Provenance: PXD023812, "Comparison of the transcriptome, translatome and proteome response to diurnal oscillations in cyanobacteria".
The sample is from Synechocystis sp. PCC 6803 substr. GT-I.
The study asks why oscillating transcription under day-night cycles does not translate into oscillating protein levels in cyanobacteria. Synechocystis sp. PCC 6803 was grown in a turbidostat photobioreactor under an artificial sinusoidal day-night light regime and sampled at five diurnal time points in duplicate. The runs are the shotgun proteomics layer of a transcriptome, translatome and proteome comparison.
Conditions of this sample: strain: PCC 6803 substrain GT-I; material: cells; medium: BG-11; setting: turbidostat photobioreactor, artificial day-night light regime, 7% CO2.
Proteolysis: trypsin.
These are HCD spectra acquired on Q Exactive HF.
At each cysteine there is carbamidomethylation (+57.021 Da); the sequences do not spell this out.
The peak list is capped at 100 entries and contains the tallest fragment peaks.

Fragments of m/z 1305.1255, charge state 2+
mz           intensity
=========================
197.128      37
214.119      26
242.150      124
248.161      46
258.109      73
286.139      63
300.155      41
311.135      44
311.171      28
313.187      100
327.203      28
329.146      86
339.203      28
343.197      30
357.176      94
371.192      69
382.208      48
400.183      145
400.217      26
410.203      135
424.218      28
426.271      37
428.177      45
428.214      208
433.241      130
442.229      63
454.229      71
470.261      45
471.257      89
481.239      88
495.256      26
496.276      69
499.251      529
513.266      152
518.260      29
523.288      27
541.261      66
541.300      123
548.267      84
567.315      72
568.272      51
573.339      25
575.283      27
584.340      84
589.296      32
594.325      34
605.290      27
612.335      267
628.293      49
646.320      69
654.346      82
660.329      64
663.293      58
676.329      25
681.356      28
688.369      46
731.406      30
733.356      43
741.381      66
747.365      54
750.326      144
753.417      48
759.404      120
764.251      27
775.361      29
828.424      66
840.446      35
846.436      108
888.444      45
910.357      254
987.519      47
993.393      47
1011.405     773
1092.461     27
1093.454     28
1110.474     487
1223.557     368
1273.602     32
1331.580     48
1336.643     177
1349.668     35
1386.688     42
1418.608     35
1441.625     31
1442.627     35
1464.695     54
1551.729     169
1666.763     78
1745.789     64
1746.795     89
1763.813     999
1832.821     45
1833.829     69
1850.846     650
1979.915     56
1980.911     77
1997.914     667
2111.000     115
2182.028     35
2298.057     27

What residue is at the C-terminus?
Lysine (K)

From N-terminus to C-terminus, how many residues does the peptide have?
Its length is 25 residues.

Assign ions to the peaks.
248.161: y2, 433.241: y4, 548.267: y5, 663.293: y6, 750.326: y7, 910.357: y8, 1011.405: y9, 1110.474: y10, 1223.557: y11, 1336.643: y12, 1464.695: y13, 1551.729: y14, 1666.763: y15, 1763.813: y16, 1850.846: y17, 1997.914: y18, 2111.000: y19, 2182.028: y20, 242.150: b3, 313.187: b4, 428.214: b5, 499.251: b6, 612.335: b7, 759.404: b8, 846.436: b9, 1273.602: b13, 1386.688: b14, 993.393: y9-H2O, 1092.461: y10-H2O, 1093.454: y10-NH3, 1745.789: y16-H2O, 1746.795: y16-NH3, 1832.821: y17-H2O, 1833.829: y17-NH3, 1979.915: y18-H2O, 410.203: b5-H2O, 481.239: b6-H2O, 594.325: b7-H2O, 828.424: b9-H2O, 400.217: a5, 471.257: a6, 584.340: a7, 731.406: a8, 258.109: int(ADA), 286.139: int(VAD), 300.155: int(DAI), 357.176: int(AVAD), 371.192: int(ADAI), 428.177: int(PDSQ), 541.261: int(PDSQI), 654.346: int(PDSQII), 1980.911: y18-H2O 13C

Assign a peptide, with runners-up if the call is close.
1. AAVADAIFSPDSQIIVTCSDDGQTK, probability 0.99